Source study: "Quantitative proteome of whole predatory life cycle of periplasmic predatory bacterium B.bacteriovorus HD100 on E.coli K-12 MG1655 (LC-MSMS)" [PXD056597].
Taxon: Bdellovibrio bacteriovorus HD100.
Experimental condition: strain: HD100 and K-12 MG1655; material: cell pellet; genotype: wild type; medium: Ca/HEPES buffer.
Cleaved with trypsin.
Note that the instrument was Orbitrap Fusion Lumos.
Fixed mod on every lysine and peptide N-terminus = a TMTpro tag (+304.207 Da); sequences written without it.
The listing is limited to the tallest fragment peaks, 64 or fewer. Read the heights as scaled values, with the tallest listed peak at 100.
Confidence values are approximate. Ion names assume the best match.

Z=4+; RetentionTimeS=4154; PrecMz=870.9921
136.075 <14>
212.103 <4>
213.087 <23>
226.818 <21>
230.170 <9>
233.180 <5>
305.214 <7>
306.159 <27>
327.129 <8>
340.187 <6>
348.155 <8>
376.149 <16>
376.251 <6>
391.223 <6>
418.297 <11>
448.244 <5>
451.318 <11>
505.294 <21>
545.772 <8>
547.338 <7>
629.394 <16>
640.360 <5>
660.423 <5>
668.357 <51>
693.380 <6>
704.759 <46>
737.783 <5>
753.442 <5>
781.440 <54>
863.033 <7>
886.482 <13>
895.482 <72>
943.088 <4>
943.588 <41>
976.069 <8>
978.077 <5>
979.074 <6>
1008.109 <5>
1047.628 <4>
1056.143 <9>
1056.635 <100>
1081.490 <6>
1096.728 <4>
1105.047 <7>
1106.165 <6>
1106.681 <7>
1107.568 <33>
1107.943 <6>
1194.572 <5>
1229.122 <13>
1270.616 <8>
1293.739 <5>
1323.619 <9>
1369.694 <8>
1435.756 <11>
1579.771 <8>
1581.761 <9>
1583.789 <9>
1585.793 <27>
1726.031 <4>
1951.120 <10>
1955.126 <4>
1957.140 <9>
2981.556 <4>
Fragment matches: 451.318 is y1, 1096.728 is y4, 943.588 is y8^2, 629.394 is y8^3, 1008.109 is y9^2, 1056.635 is y10^2, 704.759 is y10^3, 1106.165 is y11^2, 737.783 is y11^3, 1293.739 is y14^2, 376.251 is b1, 505.294 is b2, 668.357 is b3, 781.440 is b4, 895.482 is b5, 1107.568 is b7, 1270.616 is b8, 1369.694 is b9, 1047.628 is y10-18^2, 640.360 is a3, 753.442 is a4, 212.103 is int NP, 213.087 is int PD, 327.129 is int NPD, 376.149 is int PDY, 136.075 is imm(Y), 305.214 is cleaved tag
Best candidate: AEYINPDYVPEPEKMNVKK
Assignment confidence: near certain
Lower-ranked matches: -
Modifications: only the fixed ones
Molecular formula: C134[13C]28H258N28[15N]8O44S
Monoisotopic mass: 3479.9481 Da
Explained intensity: 64%
Bond coverage: 12 of 18
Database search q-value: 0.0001
Taxon: Bdellovibrio bacteriovorus
Order taken from the database: P6-D7, P12-M15, N16-K18
Likely co-fragmented peptide: IEISSALNSTDMR (2+), giving 306.159 is y2, 547.338 is b2, 660.423 is b3, 1081.490 is y10, 1194.572 is y11, 1323.619 is y12, 1435.756 is b11